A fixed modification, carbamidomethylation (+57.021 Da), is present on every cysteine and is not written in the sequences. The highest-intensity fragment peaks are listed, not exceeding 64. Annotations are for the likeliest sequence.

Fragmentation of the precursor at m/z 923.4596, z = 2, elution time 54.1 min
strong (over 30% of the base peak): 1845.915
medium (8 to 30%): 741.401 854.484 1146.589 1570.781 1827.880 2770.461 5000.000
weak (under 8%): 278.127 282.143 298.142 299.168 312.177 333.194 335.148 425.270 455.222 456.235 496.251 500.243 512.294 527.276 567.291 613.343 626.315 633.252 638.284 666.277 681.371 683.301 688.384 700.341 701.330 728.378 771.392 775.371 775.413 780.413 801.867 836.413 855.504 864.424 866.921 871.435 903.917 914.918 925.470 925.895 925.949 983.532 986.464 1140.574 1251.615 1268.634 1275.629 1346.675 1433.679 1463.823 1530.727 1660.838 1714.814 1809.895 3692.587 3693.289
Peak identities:
y2 +HR: 312.177
y3 +L: 425.270
y4 +S: 512.294
y5 +T: 613.343
y6 +Q: 741.401
y7 +L: 854.484
y8 +E: 983.532
y9 +Y: 1146.589
y10 +E: 1275.629
y11 +A: 1346.675
y12 +S: 1433.679
y14 +LN: 1660.838
b3 +NAL: 299.168
b5 +NS: 500.243
b15++: 836.413
y13-NH3: 1530.727
y15-NH3: 1714.814
b3-NH3: 282.143
b7-NH3: 683.301
prec: 1845.915
Interpretation: NALNSAEYELQTSLHR 0.99
Theoretical neutral mass: 1844.9017 Da | Share of listed intensity explained: 51% | Backbone bonds with an ion: 14 of 15 | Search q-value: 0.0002 | Order not fixed by the main ion series: N1-A2

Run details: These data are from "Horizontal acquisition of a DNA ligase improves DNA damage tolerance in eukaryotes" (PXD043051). The sample was obtained from Adineta vaga. Sample conditions: material: whole animal soluble protein extract. Digestion: trypsin. Data were collected on timsTOF Pro.